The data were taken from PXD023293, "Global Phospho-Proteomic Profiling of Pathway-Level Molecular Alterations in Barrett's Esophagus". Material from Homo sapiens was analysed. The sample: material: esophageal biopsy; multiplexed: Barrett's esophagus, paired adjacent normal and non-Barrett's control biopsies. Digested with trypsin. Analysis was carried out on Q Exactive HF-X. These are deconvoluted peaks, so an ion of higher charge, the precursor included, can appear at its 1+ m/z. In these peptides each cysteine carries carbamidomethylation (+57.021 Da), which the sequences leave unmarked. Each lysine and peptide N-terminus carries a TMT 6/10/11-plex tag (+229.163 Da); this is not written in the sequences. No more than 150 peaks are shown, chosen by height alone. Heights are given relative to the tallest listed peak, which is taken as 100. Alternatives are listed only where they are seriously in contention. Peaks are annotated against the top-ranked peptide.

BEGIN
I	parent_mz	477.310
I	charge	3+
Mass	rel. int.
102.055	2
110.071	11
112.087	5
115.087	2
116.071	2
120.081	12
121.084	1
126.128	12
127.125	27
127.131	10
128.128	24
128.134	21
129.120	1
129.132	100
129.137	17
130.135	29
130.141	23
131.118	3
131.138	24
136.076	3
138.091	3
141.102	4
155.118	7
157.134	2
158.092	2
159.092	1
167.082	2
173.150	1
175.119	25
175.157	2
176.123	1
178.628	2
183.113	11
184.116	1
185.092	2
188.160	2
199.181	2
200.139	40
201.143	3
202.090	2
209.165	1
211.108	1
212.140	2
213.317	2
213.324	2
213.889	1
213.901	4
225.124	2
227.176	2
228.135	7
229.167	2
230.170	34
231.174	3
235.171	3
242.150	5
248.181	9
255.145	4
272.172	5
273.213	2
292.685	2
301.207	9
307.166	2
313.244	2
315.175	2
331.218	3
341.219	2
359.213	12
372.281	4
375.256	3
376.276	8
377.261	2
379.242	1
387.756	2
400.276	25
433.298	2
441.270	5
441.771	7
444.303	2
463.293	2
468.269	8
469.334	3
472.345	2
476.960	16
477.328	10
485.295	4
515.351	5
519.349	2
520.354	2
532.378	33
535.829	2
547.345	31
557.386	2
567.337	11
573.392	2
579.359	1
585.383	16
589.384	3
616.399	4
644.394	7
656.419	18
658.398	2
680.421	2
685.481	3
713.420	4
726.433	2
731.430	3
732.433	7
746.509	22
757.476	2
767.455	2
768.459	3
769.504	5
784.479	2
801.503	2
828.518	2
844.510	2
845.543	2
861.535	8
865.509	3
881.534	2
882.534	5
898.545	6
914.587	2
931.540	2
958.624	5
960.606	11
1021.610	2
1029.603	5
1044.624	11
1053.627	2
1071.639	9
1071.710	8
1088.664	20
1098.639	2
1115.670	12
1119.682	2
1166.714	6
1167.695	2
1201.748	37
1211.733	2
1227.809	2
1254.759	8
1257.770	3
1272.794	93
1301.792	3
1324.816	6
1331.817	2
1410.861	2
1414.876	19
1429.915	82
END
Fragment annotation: 129.132: reporter ion, 1429.915: precursor+, 230.170: whole tag, 532.378: y2+, 130.135: reporter ion, 127.125: reporter ion, 175.119: y1+, 128.128: reporter ion, 131.138: reporter ion, 130.141: reporter ion, 128.134: reporter ion, 656.419: b4+, 129.137: reporter ion, 585.383: b3+, 126.128: reporter ion, 359.213: b1+, 127.131: reporter ion, 1071.710: y7+, 644.394: y3-NH3+, 898.545: b6+, 515.351: y2-NH3+, 112.087: immonium R-NH3, 769.504: b5+, 958.624: y6+, 331.218: y3++, 231.174: whole tag M+1, 444.303: a2+, 828.518: y5-NH3+, 158.092: y1-NH3+, 102.055: immonium E, 757.476: y4-NH3+, 557.386: a3+, 845.543: y5+, 387.756: y4++, 176.123: y1+ M+1, 379.242: y4-NH3++
Rank 1: ELLALEKR, 0.99
Mods: only the fixed ones
Monoisotopic mass: 1428.9070 Da
Cleavages seen: 7 of 7